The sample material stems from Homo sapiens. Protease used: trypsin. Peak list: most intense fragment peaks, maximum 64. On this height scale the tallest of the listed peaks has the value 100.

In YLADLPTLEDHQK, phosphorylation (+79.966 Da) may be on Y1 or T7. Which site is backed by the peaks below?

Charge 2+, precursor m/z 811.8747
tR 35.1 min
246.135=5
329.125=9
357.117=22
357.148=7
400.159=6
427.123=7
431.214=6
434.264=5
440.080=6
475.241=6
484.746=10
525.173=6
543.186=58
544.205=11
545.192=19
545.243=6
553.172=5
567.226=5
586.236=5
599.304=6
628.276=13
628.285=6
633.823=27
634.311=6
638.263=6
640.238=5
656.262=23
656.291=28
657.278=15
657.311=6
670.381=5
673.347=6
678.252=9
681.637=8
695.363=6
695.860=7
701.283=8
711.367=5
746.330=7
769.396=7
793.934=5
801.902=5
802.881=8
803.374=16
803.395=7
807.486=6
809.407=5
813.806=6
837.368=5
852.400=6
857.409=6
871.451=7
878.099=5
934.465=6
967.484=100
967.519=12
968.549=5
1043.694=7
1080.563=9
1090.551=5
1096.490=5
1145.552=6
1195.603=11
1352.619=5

The modified site is Y1, giving Y[Phospho]LADLPTLEDHQK. Ion evidence (b4 at 543.186, y11 2+ at 633.823 and y8 at 967.484) fits Y1, not T7.

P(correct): 99%
Explained peaks: 656.29 y5, 769.40 y6, 967.48 y8, 1080.56 y9, 1195.60 y10, 633.82 y11 2+, 357.12 b2, 543.19 b4, 656.26 b5, 1096.49 b9, 475.24 y8-H2O 2+, 525.17 b4-H2O, 638.26 b5-H2O, 329.13 a2, 400.16 a3, 628.28 a5, 802.88 precursor-H2O 2+, 803.37 precursor-NH3 2+